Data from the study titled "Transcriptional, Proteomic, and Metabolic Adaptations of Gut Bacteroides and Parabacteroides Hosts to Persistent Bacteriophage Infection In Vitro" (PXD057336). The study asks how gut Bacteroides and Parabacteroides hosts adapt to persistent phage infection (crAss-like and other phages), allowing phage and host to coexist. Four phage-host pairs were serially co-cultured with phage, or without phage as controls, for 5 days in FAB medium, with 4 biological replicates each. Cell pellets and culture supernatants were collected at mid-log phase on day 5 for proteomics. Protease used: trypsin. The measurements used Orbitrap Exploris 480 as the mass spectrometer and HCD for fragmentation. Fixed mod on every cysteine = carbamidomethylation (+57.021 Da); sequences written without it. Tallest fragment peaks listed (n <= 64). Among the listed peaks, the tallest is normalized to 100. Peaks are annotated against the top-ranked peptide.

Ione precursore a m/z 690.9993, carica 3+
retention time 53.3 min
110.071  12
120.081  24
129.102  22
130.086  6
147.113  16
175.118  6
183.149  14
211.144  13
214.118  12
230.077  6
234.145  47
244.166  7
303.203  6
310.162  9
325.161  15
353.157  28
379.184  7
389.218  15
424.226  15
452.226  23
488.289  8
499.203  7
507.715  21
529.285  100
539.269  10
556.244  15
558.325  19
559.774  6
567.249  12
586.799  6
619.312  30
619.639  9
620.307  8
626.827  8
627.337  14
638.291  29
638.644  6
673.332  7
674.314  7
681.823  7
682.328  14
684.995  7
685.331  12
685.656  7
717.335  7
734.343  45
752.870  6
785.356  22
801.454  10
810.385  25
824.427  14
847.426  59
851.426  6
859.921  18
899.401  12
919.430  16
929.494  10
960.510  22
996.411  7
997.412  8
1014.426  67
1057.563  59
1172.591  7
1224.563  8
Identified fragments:
147.113	y1 +K
234.145	y2 +S
619.312	y5 +NRD
310.162	y5++
734.343	y6 +D
847.426	y7 +I
960.510	y8 +L
1057.563	y9 +P
529.285	y9++
1172.591	y10 +D
586.799	y10++
752.870	y13++ +AFN
810.385	y14++ +D
859.921	y15++ +V
353.157	b4
452.226	b5 +V
567.249	b6 +D
638.291	b7 +A
785.356	b8 +F
899.401	b9 +N
1014.426	b10 +D
507.715	b10++
556.244	b11++ +P
1224.563	b12 +L
919.430	b17++
129.102	y1-H2O
130.086	y1-NH3
996.411	b10-H2O
499.203	b10-NH3++
325.161	a4
684.995	precursor-H2O+++
183.149	internal-PL-CO
211.144	internal-PL
230.077	internal-ND
110.071	H immonium
120.081	F immonium
685.331	precursor-H2O+++ iso1
997.412	b10-H2O iso1
Top hit: ASGHVDAFNDPLIDNRDSK
Match confidence: very strong
Chemical formula: C87H135N27O32 | Monoisotopic mass: 2069.9766 Da | Matched intensity: 78% | From protein: Glycine--tRNA ligase (glyQS, A0A139KUN0) | Species: Bacteroides intestinalis | Measured neutral mass: 2069.976 Da | Stretches of unproven order: A1-H4, N15-D17